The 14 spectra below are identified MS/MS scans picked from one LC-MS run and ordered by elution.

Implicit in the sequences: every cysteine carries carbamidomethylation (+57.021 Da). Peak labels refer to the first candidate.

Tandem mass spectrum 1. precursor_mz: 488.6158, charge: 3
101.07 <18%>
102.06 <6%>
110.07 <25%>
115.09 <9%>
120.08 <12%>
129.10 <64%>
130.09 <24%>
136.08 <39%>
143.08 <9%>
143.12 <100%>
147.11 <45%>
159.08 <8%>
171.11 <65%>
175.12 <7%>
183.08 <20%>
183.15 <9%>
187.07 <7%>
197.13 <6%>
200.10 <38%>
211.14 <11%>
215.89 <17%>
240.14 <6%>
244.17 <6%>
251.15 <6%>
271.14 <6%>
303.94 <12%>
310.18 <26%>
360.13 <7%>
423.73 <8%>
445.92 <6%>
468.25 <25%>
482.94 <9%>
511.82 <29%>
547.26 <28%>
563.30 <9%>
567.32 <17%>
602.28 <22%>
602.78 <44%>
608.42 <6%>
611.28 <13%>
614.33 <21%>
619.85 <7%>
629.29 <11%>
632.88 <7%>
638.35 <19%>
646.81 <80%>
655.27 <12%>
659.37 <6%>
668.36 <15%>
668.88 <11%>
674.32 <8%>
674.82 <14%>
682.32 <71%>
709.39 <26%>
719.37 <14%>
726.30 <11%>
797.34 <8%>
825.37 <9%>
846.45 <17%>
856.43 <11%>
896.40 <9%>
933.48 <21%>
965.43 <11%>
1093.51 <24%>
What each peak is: 147.11: y1; 719.37: y7; 856.43: y8; 563.30: y11^2+; 619.85: y12^2+; 445.92: y13^3+; 608.42: b6; 659.37: b13^2+; 129.10: y1-H2O; 130.09: y1-NH3; 614.33: y6-H2O; 211.14: b4-NH3^2+; 482.94: prec-NH3^3+; 101.07: immonium Q; 110.07: immonium H
Proposed peptide: KPLVAVHSNVSGQK
Match confidence: strong, 90%
Monoisotopic mass: 1462.8256 Da
Mass error: -0.0 ppm
Probably co-isolated: VAAQCSHAAVSAYK, charge 3, m/z 488.24; its peaks: 171.11: b2; 310.18: y2; 468.25: y4; 638.35: y6; 709.39: y7; 825.37: b8; 846.45: y8; 933.48: y9; 1093.51: y10

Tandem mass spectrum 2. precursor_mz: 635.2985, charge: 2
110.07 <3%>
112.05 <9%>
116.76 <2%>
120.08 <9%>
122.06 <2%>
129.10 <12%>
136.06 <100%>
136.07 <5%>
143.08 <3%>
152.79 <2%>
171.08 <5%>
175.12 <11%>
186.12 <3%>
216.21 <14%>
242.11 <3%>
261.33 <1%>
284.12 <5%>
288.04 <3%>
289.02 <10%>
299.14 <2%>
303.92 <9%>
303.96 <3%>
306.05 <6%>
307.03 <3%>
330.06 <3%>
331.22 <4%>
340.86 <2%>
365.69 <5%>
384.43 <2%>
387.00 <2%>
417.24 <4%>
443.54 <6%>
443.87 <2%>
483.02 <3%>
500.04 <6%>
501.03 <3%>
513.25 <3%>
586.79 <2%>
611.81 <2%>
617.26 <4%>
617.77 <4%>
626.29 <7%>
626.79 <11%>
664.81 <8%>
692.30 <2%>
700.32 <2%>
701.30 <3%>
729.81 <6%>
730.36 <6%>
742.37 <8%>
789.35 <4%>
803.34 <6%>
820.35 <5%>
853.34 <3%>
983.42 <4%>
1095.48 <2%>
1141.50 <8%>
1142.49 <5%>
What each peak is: 175.12: y1; 417.24: y3; 692.30: y5; 820.35: y6; 983.42: y7; 1141.50: y9; 186.12: b2; 853.34: b7; 1095.48: b9; 803.34: y6-NH3; 626.29: prec-H2O^2+; 626.79: prec-NH3^2+; 136.07: immonium Y
Proposed peptide: KGTYQCDLER
Match confidence: very strong, 99%
Monoisotopic mass: 1268.5819 Da
Mass error: +0.4 ppm

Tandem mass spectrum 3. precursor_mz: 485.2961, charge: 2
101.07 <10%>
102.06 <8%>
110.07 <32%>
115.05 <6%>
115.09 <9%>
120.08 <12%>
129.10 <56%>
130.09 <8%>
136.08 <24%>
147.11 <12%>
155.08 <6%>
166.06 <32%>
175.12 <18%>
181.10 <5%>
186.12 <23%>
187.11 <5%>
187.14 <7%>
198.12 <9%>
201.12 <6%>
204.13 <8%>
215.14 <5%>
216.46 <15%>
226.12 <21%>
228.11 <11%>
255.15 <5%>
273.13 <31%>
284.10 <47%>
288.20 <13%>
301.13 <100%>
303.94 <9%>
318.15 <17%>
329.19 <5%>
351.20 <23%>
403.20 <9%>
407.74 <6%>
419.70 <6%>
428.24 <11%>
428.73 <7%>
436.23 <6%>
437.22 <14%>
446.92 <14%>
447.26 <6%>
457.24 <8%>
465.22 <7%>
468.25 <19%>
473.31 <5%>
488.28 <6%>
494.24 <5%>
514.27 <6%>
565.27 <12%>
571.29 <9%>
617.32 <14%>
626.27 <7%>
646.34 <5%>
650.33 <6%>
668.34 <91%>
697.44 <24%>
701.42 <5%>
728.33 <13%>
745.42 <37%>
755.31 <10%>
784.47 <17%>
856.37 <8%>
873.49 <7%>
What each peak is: 175.12: y1; 288.20: y2; 697.44: y6; 784.47: y7; 186.12: b2; 255.15: b3-H2O; 101.07: immonium Q
Proposed peptide: GKSPQLALR
Match confidence: strong, 90%
Monoisotopic mass: 968.5767 Da
Mass error: +1.0 ppm
Probably co-isolated: YHPGYFGK, charge 2, m/z 484.74; its peaks: 147.11: y1; 204.13: y2; 301.13: b2; 351.20: y3; 514.27: y4; 571.29: y5; 668.34: y6

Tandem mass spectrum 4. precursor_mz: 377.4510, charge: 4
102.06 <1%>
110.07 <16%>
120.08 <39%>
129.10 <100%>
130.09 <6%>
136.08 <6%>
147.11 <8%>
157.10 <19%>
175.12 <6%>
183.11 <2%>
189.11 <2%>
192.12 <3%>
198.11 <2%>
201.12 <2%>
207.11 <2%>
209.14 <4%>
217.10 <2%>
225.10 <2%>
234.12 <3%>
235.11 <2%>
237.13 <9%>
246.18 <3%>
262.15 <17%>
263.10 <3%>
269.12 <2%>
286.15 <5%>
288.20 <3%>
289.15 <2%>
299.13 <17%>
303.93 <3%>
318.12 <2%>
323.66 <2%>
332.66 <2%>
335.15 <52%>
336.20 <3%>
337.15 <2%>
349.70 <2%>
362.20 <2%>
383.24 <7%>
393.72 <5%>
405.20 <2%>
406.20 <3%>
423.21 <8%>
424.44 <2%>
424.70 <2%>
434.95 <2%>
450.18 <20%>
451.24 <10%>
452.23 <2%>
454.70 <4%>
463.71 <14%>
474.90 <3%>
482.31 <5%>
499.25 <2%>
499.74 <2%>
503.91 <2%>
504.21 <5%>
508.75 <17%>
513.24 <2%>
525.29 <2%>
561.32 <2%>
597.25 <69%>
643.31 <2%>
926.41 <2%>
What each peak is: 147.11: y1; 246.18: y2; 383.24: y3; 192.12: y3^2+; 482.31: y4; 362.20: y10^3+; 286.15: b2; 423.21: b3; 289.15: b5^2+; 332.66: b6^2+; 406.20: b7^2+; 926.41: b8; 463.71: b8^2+; 513.24: b9^2+; 129.10: y1-H2O; 130.09: y1-NH3; 269.12: b2-NH3; 405.20: b3-H2O; 323.66: b6-H2O^2+; 454.70: b8-H2O^2+; 102.06: a1; 336.20: int. VVH; 504.21: int. PGSFD; 110.07: immonium H; 120.08: immonium F
Proposed peptide: ERHPGSFDVVHVK
Match confidence: very strong, 99%
Monoisotopic mass: 1505.7739 Da
Mass error: +0.7 ppm

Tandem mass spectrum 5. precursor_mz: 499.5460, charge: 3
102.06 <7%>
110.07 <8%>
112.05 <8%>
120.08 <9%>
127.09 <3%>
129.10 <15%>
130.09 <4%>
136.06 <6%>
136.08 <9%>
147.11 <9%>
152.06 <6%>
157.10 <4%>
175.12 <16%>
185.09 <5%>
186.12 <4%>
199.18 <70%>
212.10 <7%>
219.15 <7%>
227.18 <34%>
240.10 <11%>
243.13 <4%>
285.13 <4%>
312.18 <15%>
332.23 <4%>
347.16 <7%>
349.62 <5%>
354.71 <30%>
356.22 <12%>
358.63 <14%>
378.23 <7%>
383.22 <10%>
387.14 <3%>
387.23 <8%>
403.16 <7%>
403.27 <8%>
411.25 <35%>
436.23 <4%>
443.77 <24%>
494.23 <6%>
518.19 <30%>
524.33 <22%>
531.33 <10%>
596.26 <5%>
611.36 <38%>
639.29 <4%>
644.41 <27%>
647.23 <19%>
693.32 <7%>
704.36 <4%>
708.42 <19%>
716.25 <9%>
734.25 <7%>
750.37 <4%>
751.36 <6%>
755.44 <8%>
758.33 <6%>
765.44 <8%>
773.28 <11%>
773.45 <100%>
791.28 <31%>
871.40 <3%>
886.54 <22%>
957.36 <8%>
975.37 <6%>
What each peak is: 175.12: y1; 436.23: y3; 596.26: y4; 693.32: y5; 347.16: y5^2+; 285.13: b2; 102.06: immonium E; 110.07: immonium H; 120.08: immonium F
Proposed peptide: HFTDSESPCFNR
Match confidence: strong, 90%
Monoisotopic mass: 1495.6150 Da
Mass error: +0.8 ppm

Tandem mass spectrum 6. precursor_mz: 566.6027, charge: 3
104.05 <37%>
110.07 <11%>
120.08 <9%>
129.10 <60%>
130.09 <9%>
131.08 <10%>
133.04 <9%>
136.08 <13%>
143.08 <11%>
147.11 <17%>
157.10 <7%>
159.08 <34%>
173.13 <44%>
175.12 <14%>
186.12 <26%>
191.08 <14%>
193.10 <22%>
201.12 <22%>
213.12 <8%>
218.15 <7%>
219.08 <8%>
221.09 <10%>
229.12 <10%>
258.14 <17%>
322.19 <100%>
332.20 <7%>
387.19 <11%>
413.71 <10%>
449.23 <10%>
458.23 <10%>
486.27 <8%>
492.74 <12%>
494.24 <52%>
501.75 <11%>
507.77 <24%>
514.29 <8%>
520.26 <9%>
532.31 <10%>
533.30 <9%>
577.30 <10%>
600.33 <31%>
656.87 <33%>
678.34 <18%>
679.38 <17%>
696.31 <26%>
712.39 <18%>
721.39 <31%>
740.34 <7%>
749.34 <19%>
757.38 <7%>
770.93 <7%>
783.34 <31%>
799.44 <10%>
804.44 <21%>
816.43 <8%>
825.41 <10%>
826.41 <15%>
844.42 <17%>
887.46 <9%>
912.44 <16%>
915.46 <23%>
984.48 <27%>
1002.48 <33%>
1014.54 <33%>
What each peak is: 175.12: y1; 322.19: y2; 494.24: y4; 696.31: y6; 783.34: y7; 749.34: y14^2+; 201.12: b2; 486.27: b4; 757.38: b7; 844.42: b8; 915.46: b9; 458.23: b9^2+; 1002.48: b10; 501.75: b10^2+; 740.34: y14-H2O^2+; 826.41: b8-H2O; 413.71: b8-H2O^2+; 449.23: b9-H2O^2+; 984.48: b10-H2O; 492.74: b10-H2O^2+; 173.13: a2; 887.46: a9; 131.08: int. SA-CO; 159.08: int. SA; 191.08: int. SM-CO; 219.08: int. SM; 104.05: immonium M; 120.08: immonium F
Proposed peptide: SLERPSSSASMAGDFR
Match confidence: very strong, 99%
Monoisotopic mass: 1696.7839 Da
Mass error: +1.4 ppm
Probably co-isolated: GYSFTTTAER, charge 2, m/z 566.77; its peaks: 221.09: b2; 577.30: y5; 678.34: y6; 825.41: y7; 912.44: y8

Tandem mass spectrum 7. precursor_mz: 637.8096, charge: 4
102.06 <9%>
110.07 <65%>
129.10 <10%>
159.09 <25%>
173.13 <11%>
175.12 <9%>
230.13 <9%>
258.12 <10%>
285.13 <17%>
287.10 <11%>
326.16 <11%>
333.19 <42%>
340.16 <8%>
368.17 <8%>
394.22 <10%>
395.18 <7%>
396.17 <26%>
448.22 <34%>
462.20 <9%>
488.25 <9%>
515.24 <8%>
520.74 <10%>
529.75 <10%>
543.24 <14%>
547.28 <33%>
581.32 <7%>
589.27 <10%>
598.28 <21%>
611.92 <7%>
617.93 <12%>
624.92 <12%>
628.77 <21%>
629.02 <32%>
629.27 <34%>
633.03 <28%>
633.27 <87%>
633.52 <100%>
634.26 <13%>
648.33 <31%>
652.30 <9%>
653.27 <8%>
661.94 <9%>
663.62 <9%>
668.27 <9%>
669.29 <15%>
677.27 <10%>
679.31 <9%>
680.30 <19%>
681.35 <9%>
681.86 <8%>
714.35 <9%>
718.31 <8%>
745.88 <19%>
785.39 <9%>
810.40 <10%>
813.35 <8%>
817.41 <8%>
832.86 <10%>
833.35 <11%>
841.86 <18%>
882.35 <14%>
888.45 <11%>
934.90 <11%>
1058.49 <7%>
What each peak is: 581.32: y10^2+; 681.35: y12^2+; 745.88: y13^2+; 810.40: y14^2+; 488.25: b4; 714.35: b6; 1058.49: b9; 529.75: b9^2+; 629.27: b16^3+; 129.10: y1-H2O; 520.74: b9-H2O^2+; 934.90: b16-NH3^2+; 102.06: immonium E; 110.07: immonium H
Proposed peptide: KPFDPENTEEAEFHVDKSTTVK
Match confidence: strong, 90%
Monoisotopic mass: 2547.2129 Da
Mass error: -1.4 ppm

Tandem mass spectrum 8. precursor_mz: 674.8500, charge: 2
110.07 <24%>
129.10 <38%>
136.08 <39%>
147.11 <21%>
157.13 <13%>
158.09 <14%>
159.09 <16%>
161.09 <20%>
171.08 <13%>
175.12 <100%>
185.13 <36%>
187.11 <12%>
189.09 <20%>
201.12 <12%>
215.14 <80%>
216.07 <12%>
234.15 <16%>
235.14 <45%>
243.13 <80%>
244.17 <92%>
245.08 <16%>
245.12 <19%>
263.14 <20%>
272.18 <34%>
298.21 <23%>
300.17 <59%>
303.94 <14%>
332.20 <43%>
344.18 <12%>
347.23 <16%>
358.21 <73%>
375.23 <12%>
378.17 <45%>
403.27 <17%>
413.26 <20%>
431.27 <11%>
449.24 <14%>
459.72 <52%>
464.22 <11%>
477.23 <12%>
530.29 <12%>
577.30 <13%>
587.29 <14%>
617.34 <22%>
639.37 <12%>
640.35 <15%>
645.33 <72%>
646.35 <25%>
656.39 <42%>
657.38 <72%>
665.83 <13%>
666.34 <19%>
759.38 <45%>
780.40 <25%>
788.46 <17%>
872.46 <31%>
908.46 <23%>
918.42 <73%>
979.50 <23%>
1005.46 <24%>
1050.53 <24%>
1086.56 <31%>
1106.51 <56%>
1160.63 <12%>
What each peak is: 147.11: y1; 234.15: y2; 347.23: y3; 788.46: y7; 1160.63: y11; 189.09: b2; 129.10: y1-H2O; 171.08: b2-H2O; 161.09: a2; 666.34: prec-NH3^2+
Proposed peptide: TSDGSIQEAIISK
Match confidence: strong, 85%
Close rivals: another sequence or form - very weak, 15%
Monoisotopic mass: 1347.6882 Da
Mass error: -2.0 ppm
Probably co-isolated: YVDVLNPSGTQR, charge 2, m/z 674.85; its peaks: 175.12: y1; 263.14: b2; 378.17: b3; 477.23: b4; 645.33: y6; 759.38: y7; 872.46: y8; 1086.56: y10

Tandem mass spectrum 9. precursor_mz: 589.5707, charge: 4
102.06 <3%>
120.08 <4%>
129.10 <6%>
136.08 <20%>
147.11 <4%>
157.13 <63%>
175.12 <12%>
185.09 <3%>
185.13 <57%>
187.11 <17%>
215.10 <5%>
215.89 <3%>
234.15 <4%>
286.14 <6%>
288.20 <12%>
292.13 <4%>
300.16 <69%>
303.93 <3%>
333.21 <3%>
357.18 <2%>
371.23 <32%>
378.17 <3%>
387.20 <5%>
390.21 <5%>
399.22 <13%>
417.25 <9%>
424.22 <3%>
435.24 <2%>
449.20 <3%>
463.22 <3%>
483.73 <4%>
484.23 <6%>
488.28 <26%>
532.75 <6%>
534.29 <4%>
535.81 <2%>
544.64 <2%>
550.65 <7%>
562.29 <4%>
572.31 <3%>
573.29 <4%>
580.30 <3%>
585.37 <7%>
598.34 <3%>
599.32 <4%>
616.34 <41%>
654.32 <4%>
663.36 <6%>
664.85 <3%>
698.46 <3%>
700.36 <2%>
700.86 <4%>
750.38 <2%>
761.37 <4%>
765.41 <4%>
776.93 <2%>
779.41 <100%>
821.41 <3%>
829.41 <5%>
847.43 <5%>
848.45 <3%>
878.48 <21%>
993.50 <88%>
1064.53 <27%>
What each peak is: 175.12: y1; 535.81: y9^2+; 664.85: y11^2+; 700.36: y12^2+; 829.41: y14^2+; 585.37: b5; 698.46: b6; 102.06: immonium E; 700.86: y12^2+ isotope
Proposed peptide: RLTTIIEEAEETQESKPKPR
Match confidence: strong, 90%
Monoisotopic mass: 2354.2442 Da
Mass error: +4.0 ppm
Probably co-isolated: LADVYQAELR, charge 2, m/z 589.32; its peaks: 185.13: b2; 288.20: y2; 300.16: b3; 399.22: b4; 417.25: y3; 488.28: y4; 562.29: b5; 616.34: y5; 779.41: y6; 878.48: y7

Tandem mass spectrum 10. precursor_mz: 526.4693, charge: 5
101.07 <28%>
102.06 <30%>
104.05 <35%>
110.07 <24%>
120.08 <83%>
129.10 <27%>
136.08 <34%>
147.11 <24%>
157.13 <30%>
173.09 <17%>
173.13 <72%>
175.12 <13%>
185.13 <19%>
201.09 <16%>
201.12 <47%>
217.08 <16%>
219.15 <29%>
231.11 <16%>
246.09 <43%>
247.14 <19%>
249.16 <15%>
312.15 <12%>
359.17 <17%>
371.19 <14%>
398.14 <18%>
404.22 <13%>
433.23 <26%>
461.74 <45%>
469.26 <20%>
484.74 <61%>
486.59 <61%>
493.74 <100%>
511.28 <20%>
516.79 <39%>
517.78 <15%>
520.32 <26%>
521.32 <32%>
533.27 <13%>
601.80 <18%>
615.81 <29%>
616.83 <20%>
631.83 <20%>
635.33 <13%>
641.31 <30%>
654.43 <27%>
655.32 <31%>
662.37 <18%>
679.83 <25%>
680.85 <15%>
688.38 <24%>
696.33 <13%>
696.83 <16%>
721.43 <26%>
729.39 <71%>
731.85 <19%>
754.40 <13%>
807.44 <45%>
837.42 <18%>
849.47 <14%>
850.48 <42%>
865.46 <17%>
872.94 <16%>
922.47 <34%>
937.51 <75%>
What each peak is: 175.12: y1; 641.31: y6; 754.40: y7; 616.83: y11^2+; 729.39: y13^2+; 486.59: y13^3+; 837.42: y15^2+; 872.94: y16^2+; 312.15: y6-H2O^2+; 101.07: immonium Q; 102.06: immonium E; 104.05: immonium M; 110.07: immonium H; 136.08: immonium Y
Proposed peptide: HPYKMNLASEPQEVLHIGSAHNR
Match confidence: strong, 90%
Close rivals: YRGQHVTGSPFQFTVGPLGEGGAHK via the M+1 peak - very weak, 5%
Monoisotopic mass: 2627.3027 Da
Mass error: +2.8 ppm

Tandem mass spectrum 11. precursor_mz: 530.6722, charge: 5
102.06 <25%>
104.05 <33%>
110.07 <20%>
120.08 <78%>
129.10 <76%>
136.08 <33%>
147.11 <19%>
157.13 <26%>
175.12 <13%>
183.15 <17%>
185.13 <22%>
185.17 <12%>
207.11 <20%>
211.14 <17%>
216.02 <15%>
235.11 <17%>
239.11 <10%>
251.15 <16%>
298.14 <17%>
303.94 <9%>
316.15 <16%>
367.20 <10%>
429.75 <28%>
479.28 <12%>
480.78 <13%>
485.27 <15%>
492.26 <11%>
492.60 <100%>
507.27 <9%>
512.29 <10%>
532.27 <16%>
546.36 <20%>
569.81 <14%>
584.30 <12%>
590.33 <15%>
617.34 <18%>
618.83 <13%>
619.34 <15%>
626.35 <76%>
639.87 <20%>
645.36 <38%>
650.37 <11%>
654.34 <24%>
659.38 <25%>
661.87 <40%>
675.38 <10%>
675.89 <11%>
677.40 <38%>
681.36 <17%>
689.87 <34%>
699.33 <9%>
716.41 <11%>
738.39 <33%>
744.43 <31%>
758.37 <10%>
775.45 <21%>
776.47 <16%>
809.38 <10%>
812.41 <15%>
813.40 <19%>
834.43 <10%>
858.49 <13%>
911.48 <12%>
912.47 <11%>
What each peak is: 147.11: y1; 367.20: y3; 617.34: y5; 716.41: y6; 858.49: y8; 429.75: y8^2+; 758.37: b13^2+; 129.10: y1-H2O; 485.27: int. KLEN; 102.06: immonium E; 104.05: immonium M; 110.07: immonium H; 120.08: immonium F; 136.08: immonium Y
Proposed peptide: LKTEGNEQMKLENFEAAVHLYGK
Match confidence: strong, 90%
Monoisotopic mass: 2648.3268 Da
Mass error: -0.8 ppm
Probably co-isolated: DSIVLELDR, charge 2, m/z 530.29; its peaks: 175.12: y1; 316.15: b3; 532.27: y4; 645.36: y5; 744.43: y6

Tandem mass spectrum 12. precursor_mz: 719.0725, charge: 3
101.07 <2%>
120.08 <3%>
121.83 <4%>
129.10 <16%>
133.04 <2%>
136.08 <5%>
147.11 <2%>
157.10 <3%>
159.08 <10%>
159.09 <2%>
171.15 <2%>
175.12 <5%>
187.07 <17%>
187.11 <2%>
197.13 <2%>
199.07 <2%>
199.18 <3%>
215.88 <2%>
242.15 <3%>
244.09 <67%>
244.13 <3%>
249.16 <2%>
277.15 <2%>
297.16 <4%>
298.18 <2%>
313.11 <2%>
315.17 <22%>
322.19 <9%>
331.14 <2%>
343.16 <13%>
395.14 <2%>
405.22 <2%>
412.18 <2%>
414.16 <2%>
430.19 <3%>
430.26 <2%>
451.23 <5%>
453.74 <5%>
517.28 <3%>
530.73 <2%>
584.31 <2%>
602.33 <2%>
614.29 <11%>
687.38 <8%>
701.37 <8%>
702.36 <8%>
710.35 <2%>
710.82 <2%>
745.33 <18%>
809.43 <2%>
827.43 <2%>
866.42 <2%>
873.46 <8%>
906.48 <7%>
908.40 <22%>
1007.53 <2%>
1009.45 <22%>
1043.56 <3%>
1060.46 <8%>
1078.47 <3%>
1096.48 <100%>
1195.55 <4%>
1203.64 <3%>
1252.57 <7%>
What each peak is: 175.12: y1; 809.43: y7; 405.22: y7^2+; 906.48: y8; 453.74: y8^2+; 1007.53: y9; 1203.64: y11; 602.33: y11^2+; 242.15: b2; 101.07: immonium Q
Proposed peptide: IQQALTSPLPVTPPLEGTHR
Match confidence: strong, 90%
Monoisotopic mass: 2154.1797 Da
Mass error: +7.4 ppm
Probably co-isolated: DAGVSTYMYEFR, charge 2, m/z 719.82; its peaks: 187.07: b2; 244.09: b3; 322.19: y2; 343.16: b4; 451.23: y3; 614.29: y4; 745.33: y5; 908.40: y6; 1009.45: y7; 1096.48: y8; 1195.55: y9; 1252.57: y10

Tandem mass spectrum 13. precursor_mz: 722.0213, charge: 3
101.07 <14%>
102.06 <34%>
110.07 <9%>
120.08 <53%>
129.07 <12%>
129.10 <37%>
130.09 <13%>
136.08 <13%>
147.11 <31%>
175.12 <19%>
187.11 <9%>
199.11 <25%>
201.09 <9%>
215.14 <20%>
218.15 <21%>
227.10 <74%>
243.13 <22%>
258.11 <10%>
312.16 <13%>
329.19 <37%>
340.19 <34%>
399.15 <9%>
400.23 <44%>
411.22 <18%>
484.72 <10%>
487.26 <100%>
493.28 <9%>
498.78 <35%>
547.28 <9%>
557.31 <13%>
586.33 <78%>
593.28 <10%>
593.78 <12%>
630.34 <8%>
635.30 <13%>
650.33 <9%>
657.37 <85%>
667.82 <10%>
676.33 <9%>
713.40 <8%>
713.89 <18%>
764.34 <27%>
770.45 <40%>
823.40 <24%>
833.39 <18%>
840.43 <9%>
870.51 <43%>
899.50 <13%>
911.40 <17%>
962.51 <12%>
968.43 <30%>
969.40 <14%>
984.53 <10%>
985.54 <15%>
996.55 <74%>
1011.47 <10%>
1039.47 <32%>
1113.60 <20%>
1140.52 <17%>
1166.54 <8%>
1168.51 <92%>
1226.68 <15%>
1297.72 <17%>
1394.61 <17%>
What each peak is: 175.12: y1; 329.19: y3; 400.23: y4; 487.26: y5; 586.33: y6; 657.37: y7; 770.45: y8; 899.50: y9; 996.55: y10; 498.78: y10^2+; 635.30: b5; 764.34: b6; 911.40: b7; 968.43: b8; 484.72: b8^2+; 1039.47: b9; 1168.51: b10; 1394.61: b12; 312.16: y3-NH3; 1011.47: a9; 1140.52: a10; 101.07: int. GA-CO; 129.07: int. GA; 187.11: int. VS; 199.11: int. EP-CO; 201.09: int. AE; 215.14: int. EL-CO; 227.10: int. EP; 243.13: int. EL; 258.11: int. GAE; 340.19: int. PEL; 411.22: int. PELA; 102.06: immonium E; 120.08: immonium F
Proposed peptide: RAFMEEFGAEPELAVSAPGR
Match confidence: very strong, 99%
Monoisotopic mass: 2163.0419 Da
Mass error: +0.1 ppm
Probably co-isolated: GHPDLQGQPADDIFESIGDR, charge 3, m/z 723.01; its peaks: 676.33: y6; 823.40: y7; 833.39: b8; 1166.54: y10

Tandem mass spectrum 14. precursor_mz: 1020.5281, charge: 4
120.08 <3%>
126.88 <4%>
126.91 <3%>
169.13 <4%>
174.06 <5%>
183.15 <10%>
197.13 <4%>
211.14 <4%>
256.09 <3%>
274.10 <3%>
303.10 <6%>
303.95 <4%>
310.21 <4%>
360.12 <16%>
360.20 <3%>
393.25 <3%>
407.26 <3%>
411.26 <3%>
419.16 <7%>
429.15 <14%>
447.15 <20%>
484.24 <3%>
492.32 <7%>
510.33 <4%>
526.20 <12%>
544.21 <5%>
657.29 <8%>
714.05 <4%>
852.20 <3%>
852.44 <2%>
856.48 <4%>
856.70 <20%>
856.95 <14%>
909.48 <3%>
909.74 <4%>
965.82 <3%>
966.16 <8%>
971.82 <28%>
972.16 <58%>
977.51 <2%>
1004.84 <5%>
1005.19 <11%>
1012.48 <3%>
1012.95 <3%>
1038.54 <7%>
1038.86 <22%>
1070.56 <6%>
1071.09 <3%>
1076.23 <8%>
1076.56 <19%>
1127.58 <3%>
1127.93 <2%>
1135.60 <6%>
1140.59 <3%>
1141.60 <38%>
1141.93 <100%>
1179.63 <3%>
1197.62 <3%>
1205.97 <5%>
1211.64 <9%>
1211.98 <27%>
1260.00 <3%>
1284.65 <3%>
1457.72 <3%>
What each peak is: 360.20: y3; 714.05: y20^3+; 971.82: y27^3+; 1004.84: y28^3+; 1038.54: y29^3+; 1076.23: y30^3+; 1141.60: y32^3+; 1211.64: y34^3+; 174.06: b1; 303.10: b2; 360.12: b3; 447.15: b4; 544.21: b5; 657.29: b6; 1197.62: b34^3+; 429.15: b4-H2O; 526.20: b5-H2O; 419.16: a4; 256.09: int. EGS-H2O; 274.10: int. EGS; 310.21: int. IPV; 407.26: int. PIPV; 411.26: int. PVLT; 510.33: int. PVLTV; 120.08: immonium F; 972.16: y27^3+ isotope; 1038.86: y29^3+ isotope; 1076.56: y30^3+ isotope; 1141.93: y32^3+ isotope; 1211.98: y34^3+ isotope
Proposed peptide: (ac)-MEGSPIPVLTVPTAPYEDQRPTGGGGLRRPTGLFEGQR
Match confidence: strong, 90%
Monoisotopic mass: 4078.0694 Da
Mass error: +3.4 ppm

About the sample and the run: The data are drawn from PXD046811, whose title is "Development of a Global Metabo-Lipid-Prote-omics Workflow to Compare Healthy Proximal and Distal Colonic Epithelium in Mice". Biological source: Mus musculus. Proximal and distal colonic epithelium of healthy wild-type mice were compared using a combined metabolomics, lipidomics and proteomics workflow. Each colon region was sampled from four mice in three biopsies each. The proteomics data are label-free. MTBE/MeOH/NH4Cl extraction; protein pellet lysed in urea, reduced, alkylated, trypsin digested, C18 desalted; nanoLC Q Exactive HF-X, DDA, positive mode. Conditions of this sample: genotype: wild type; health: healthy. The peptides result from digestion with trypsin. The mass spectrometer used was Q Exactive HF-X, with HCD as the fragmentation method.